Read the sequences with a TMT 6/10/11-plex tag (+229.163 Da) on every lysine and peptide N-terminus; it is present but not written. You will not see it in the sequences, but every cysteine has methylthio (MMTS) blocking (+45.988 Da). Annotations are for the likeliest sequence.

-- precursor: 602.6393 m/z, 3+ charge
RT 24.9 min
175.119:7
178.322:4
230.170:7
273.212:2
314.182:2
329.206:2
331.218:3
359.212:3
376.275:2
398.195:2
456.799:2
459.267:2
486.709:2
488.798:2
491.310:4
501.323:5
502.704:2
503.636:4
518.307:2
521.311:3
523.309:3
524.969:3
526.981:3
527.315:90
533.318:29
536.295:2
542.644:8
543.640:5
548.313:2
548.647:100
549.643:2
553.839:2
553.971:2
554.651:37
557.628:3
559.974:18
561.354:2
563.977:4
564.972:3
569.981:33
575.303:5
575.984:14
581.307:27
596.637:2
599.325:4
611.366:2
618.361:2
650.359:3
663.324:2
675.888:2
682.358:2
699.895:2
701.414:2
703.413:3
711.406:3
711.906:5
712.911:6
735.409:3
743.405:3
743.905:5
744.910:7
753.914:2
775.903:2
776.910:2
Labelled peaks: 175.12 = y1, 230.17 = intact tag, 331.22 = a1, 359.21 = b1, 459.27 = y4, 488.80 = b4++, 523.31 = b5-H3PO4++, 569.98 = precursor-H3PO4+++, 581.31 = precursor-CH4SO+++, 596.64 = precursor-H2O+++, 599.33 = y6-CH4SO, 663.32 = y6, 682.36 = b8-H3PO4++
Possible identities:
* EM[+15.9949]IKS[+79.9663]GM[+15.9949]NVAR, fairly confident
Elemental formula: C66[13C]8H131N18[15N]2O25PS2
Error: -1.2 ppm
Share of listed intensity explained: 18%
Cleavages seen: 5 of 10
Protein: Pyruvate kinase PKM (Pkm, P52480)
Protein positions: 63-73
Species: Mus musculus
Stretches of unproven order: M2-K4, G6-M7, N8-A10

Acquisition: Sample organism: Mus musculus. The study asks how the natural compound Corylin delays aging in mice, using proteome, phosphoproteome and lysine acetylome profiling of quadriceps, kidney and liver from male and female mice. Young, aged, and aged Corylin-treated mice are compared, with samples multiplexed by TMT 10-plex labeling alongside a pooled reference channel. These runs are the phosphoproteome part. Recorded for this sample: strain: C57BL/6J; material: quadriceps muscle; extract: TiO2 phosphopeptide enrichment (acetyl-lysine flow-through); sex: female; mixed groups: young, aged, aged + Corylin, pooled reference. Protein cleavage by trypsin. Measurements were performed with Orbitrap Fusion Lumos as the instrument.